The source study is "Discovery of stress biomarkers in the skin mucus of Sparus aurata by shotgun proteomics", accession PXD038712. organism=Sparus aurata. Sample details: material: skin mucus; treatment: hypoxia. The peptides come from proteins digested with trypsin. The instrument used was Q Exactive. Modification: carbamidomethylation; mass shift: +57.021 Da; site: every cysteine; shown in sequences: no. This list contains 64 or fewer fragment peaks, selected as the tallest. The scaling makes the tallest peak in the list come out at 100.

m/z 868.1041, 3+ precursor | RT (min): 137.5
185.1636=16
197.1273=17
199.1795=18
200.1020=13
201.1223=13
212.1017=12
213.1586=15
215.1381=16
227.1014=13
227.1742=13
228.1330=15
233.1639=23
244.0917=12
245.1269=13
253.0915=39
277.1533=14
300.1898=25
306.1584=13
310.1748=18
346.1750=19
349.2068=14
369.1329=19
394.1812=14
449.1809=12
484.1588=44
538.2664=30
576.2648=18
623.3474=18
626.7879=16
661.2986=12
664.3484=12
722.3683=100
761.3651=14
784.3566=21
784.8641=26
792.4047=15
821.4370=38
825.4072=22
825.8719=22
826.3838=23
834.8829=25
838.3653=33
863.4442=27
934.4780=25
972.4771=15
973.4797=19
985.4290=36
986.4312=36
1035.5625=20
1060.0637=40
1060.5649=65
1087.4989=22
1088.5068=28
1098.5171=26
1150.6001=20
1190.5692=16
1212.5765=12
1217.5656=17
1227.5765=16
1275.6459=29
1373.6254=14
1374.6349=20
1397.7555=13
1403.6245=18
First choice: ACHDPSDRLVTSLDTIVPFETTK
Match probability: 90%
Next best: none
Modifications: only the fixed ones | Elemental formula: C112H180N30O39S | Calculated mass: 2601.2745 Da | Precursor error: +6.1 ppm | Share of listed intensity explained: 35% | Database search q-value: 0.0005 | Measured neutral mass: 2601.290 Da | Residues whose order the peaks leave open: A1-H3, P5-V10, S12-L13, P18-E20, T21-K23
Explained peaks:
185.1636=16 = ?
197.1273=17 = ?
199.1795=18 = ?
200.1020=13 = ?
201.1223=13 = ?
212.1017=12 = ?
213.1586=15 = ?
215.1381=16 = ?
227.1014=13 = ?
227.1742=13 = ?
228.1330=15 = ?
233.1639=23 = ?
244.0917=12 = ?
245.1269=13 = ?
253.0915=39 = ?
277.1533=14 = ?
300.1898=25 = ?
306.1584=13 = ?
310.1748=18 = ?
346.1750=19 = ?
349.2068=14 = y3
369.1329=19 = b3
394.1812=14 = ?
449.1809=12 = ?
484.1588=44 = b4
538.2664=30 = ?
576.2648=18 = b10²⁺
623.3474=18 = ?
626.7879=16 = b11²⁺
661.2986=12 = b12-H2O²⁺
664.3484=12 = ?
722.3683=100 = y6
761.3651=14 = ?
784.3566=21 = b14²⁺
784.8641=26 = b14²⁺ iso1
792.4047=15 = ?
821.4370=38 = y7
825.4072=22 = ?
825.8719=22 = b15-H2O²⁺
826.3838=23 = ?
834.8829=25 = b15²⁺
838.3653=33 = ?
863.4442=27 = ?
934.4780=25 = ?
972.4771=15 = ?
973.4797=19 = ?
985.4290=36 = ?
986.4312=36 = ?
1035.5625=20 = y9
1060.0637=40 = y19²⁺
1060.5649=65 = y19²⁺ iso1
1087.4989=22 = ?
1088.5068=28 = ?
1098.5171=26 = ?
1150.6001=20 = y10
1190.5692=16 = ?
1212.5765=12 = ?
1217.5656=17 = ?
1227.5765=16 = ?
1275.6459=29 = ?
1373.6254=14 = ?
1374.6349=20 = ?
1397.7555=13 = ?
1403.6245=18 = ?
Apparently also in the isolation window: HGAQLSEDFIQGTQDFSDTSFIR, 3+, precursor 867.07. Ions: 394.18 = b4, 623.35 = y5, 825.41 = y7, 838.37 = b8, 972.48 = y8, 985.43 = b9, 1087.50 = y9, 1098.52 = b10, 1373.63 = y12